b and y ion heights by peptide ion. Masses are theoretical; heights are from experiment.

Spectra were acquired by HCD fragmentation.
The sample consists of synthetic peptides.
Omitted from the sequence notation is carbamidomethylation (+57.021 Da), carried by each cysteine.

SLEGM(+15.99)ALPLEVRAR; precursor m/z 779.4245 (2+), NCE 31
BEGIN PEAKS
1. (175.119;50) y1
2. (501.326;50) y4
3. (614.845;75) y11²⁺
4. (840.505;100) y7
END PEAKS

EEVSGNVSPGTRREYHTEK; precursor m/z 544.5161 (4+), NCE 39
BEGIN PEAKS
1. (147.113;59) y1
2. (259.092;62) b2
3. (276.155;14) y2
4. (377.203;20) y3
5. (458.569;5) y11³⁺
6. (487.580;8) y12³⁺
7. (500.246;2) b14³⁺
8. (514.262;5) y4
9. (520.602;9) y13³⁺
10. (558.617;11) y14³⁺
11. (577.624;20) y15³⁺
12. (606.634;30) y16³⁺
13. (607.294;13) b12²⁺
14. (638.823;6) y10²⁺
15. (677.325;8) y5
16. (687.350;69) y11²⁺
17. (730.866;100) y12²⁺
18. (749.866;8) b14²⁺
19. (780.400;48) y13²⁺
20. (837.421;29) y14²⁺
21. (865.932;38) y15²⁺
22. (909.448;52) y16²⁺
END PEAKS

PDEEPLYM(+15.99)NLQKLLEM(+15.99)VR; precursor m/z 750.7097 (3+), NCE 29
BEGIN PEAKS
1. (175.119;21) y1
2. (213.087;52) b2
3. (342.130;39) b3
4. (421.223;6) y3
5. (452.768;4) y7²⁺
6. (471.172;75) b4
7. (550.265;11) y4
8. (573.339;5) y9²⁺
9. (663.349;15) y5
10. (681.309;6) b6
11. (703.878;10) y11²⁺
12. (776.433;23) y6
13. (785.410;17) y12²⁺
14. (841.952;8) y13²⁺
15. (844.372;4) b7
16. (890.478;100) y14²⁺
17. (904.528;16) y7
18. (955.000;15) y15²⁺
19. (1019.521;17) y16²⁺
20. (1032.587;12) y8
21. (1077.035;22) y17²⁺
END PEAKS

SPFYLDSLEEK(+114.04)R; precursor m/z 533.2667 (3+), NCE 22
BEGIN PEAKS
1. (175.119;10) y1
2. (185.092;25) b2
3. (209.132;6) y2²⁺
4. (273.653;5) y3²⁺
5. (332.160;13) b3
6. (338.175;16) y4²⁺
7. (394.717;14) y5²⁺
8. (417.257;21) y2
9. (438.233;22) y6²⁺
10. (495.746;10) y7²⁺
11. (546.299;63) y3
12. (552.288;27) y8²⁺
13. (608.308;7) b5
14. (633.820;39) y9²⁺
15. (675.342;100) y4
16. (707.354;84) y10²⁺
17. (712.341;2) b11²⁺
18. (723.335;25) b6
19. (755.880;8) y11²⁺
20. (788.426;7) y5
21. (810.367;53) b7
22. (875.458;6) y6
23. (923.451;14) b8
24. (990.485;6) y7
25. (1052.494;5) b9
26. (1103.569;3) y8
27. (1181.536;2) b10
END PEAKS

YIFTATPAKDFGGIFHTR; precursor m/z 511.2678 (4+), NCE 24
BEGIN PEAKS
1. (175.119;1) y1
2. (207.116;1) y3²⁺
3. (276.167;2) y2
4. (277.155;23) b2
5. (280.651;5) y4²⁺
6. (393.209;2) y10³⁺
7. (394.214;2) y7²⁺
8. (413.226;5) y3
9. (449.239;5) y12³⁺
10. (467.748;5) y8²⁺
11. (482.921;4) y13³⁺
12. (506.600;6) y14³⁺
13. (540.283;15) y15³⁺
14. (560.294;10) y4
15. (589.309;100) y10²⁺
16. (589.635;97) b16³⁺
17. (624.828;2) y11²⁺
18. (627.000;5) y17³⁺
19. (673.354;39) y12²⁺
20. (723.878;16) y13²⁺
21. (730.399;2) y6
22. (759.397;32) y14²⁺
23. (787.421;3) y7
24. (809.920;14) y15²⁺
25. (815.419;1) b15²⁺
26. (934.489;2) y8
27. (1049.516;1) y9
END PEAKS

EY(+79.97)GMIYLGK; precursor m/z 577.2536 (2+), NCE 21
BEGIN PEAKS
1. (147.113;16) y1
2. (204.134;49) y2
3. (317.218;45) y3
4. (373.080;9) b2
5. (480.282;100) y4
6. (593.366;29) y5
7. (674.226;4) b5
8. (781.428;12) y7
9. (837.289;4) b6
END PEAKS

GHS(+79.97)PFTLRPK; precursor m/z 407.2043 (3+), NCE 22
BEGIN PEAKS
1. (147.113;6) y1
2. (195.088;42) b2
3. (244.166;13) y2
4. (257.179;16) y4²⁺
5. (307.703;37) y5²⁺
6. (354.131;24) b6²⁺
7. (362.086;30) b3
8. (400.267;22) y3
9. (429.763;51) y7²⁺
10. (459.139;3) b4
11. (488.724;19) b8²⁺
12. (513.263;14) y8²⁺
13. (513.351;85) y4
14. (537.250;8) b9²⁺
15. (606.207;36) b5
16. (614.398;100) y5
17. (707.255;2) b6
18. (761.467;7) y6
END PEAKS